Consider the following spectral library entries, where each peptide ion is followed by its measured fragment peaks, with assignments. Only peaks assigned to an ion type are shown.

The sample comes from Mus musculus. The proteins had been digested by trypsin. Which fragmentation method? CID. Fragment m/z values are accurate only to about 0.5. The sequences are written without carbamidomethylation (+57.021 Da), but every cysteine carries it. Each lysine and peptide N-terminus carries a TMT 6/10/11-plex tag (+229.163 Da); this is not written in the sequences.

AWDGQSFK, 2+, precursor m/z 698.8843
273.1  0.031 = a1, 301.1  0.102 = b1, 376.3  0.189 = y1, 487.1  0.078 = b2, 505.2  0.299 = y2-H2O, 523.3  0.072 = y2, 602.1  0.763 = b3, 603.0  0.079 = b3 isotope
610.1  0.085 = y3, 689.8  0.774 = precursor-H2O++, 720.1  0.026 = y4-H2O, 795.2  1.000 = y5, 796.4  0.067 = y5 isotope, 910.2  0.100 = y6, 1003.2  0.049 = b7-H2O, 1021.3  0.052 = b7
1096.3  0.148 = y7
Reliability: 99%